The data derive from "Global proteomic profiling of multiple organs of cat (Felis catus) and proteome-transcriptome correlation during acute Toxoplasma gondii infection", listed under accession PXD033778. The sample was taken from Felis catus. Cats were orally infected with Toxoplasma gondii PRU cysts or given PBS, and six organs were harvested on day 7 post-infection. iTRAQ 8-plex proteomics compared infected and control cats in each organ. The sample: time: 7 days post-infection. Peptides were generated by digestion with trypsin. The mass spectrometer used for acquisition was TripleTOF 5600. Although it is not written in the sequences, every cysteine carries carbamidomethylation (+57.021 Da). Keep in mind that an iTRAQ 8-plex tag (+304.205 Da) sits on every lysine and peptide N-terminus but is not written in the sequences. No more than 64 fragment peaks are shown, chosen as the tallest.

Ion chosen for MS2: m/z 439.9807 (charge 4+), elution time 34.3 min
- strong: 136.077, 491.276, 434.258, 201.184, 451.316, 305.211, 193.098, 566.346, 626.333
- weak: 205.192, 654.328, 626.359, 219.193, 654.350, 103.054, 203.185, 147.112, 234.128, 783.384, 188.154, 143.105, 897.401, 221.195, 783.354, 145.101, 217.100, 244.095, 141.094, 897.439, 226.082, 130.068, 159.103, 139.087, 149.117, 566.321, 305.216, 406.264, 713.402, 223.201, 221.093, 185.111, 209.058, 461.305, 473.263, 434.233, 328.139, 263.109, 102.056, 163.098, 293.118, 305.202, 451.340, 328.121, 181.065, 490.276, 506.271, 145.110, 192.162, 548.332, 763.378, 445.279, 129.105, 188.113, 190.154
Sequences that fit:
1. EGYENFFDK (prob. 0.99)
PTMs: only the fixed ones
Cleavages seen: 8 of 8
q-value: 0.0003
Protein: 5'-nucleotidase (NT5C3A, A0ABI7WGX9)
Residues: 178-186
Neutral mass: 1755.894 Da
Peak annotations: 102.056 immonium E, 136.077 immonium Y, 193.098 internal-GY-CO, 221.093 internal-GY, 226.082 internal-EN-H2O, 244.095 internal-EN, 305.211 cleaved tag, 406.264 a1, 434.258 b1, 451.316 y1, 473.263 b2-H2O, 491.276 b2, 548.332 y2-H2O, 566.346 y2, 626.333 a3, 654.350 b3, 713.402 y3, 783.384 b4, 897.439 b5